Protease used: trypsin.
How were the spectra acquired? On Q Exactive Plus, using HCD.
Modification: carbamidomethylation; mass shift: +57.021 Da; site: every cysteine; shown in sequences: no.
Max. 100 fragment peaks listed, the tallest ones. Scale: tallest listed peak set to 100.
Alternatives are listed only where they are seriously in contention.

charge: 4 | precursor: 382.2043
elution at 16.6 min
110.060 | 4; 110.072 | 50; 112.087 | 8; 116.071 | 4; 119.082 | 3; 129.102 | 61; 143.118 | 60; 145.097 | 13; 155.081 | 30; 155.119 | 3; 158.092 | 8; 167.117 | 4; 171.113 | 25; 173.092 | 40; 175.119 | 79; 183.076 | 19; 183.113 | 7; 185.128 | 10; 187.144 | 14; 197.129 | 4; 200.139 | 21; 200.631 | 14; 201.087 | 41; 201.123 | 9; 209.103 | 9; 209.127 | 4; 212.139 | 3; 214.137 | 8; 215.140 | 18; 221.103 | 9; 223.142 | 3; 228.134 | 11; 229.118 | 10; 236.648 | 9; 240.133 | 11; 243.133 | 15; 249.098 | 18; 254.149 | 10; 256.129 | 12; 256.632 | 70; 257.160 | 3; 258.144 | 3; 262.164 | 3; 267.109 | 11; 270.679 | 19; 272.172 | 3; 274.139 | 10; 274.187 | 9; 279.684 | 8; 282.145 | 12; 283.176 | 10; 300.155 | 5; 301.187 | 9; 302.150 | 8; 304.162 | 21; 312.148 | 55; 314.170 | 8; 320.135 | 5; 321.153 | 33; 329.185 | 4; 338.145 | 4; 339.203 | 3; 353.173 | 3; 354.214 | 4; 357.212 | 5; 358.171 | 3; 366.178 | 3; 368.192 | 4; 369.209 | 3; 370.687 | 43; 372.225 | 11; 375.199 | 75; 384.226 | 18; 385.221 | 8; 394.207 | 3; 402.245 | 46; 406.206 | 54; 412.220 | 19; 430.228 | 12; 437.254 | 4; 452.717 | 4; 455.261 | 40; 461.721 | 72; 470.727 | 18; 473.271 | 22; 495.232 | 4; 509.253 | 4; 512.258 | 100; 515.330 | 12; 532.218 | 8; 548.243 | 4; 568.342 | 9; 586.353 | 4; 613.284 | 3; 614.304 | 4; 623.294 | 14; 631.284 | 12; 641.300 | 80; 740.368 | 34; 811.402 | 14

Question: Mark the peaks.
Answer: imm(H) (110.072), imm(R-NH3) (112.087), int(AV-CO) (143.118), int(TA-CO) (145.097), int(TA-H2O) (155.081), y1-NH3 (158.092), int(AV) (171.113), int(TA) (173.092), y1 (175.119), int(EA-H2O) (183.076), b2-NH3 (183.113), int(TL-CO) (187.144), int(TL-H2O) (197.129), b2 (200.139), int(EA) (201.087), int(VE-CO) (201.123), int(HA) (209.103), int(TL) (215.140), b5-H2O++ (228.134), int(VE) (229.118), int(LE) (243.133), int(EH-H2O) (249.098), int(TAT-H2O) (256.129), y4++ (256.632), int(EH) (267.109), int(TAT) (274.139), int(EAV-H2O) (282.145), b3-H2O (283.176), int(EAV) (300.155), b3 (301.187), y2 (304.162), y5-H2O++ (312.148), int(LEA) (314.170), int(EHA-H2O) (320.135), y5++ (321.153), int(EHA) (338.145), b4-H2O (354.214), y3-NH3 (358.171), int(VEH) (366.178), y6++ (370.687), b4 (372.225), y3 (375.199), y7++ (406.206), b5-H2O (455.261), y8-H2O++ (461.721), y8++ (470.727), b5 (473.271), y4-NH3 (495.232), y4 (512.258), b6-H2O (568.342), b6 (586.353), y5-H2O (623.294), y5 (641.300), y6 (740.368), y7 (811.402)

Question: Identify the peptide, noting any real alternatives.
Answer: AKTATLEAVEHAER
Reliability: 99%
Runners-up: n/a

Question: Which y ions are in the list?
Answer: y1, y2, y3, y4, y5, y6, y7 and y8.

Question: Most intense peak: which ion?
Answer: m/z 512.258 is due to y4, that is, the last 4 residues (HAER), charge 1+.

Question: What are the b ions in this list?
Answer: b2, b3, b4, b5 and b6.

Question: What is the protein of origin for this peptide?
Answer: DUF883 domain-containing protein (CCNA_03674, A0A0H3CC69), residues 14 to 27.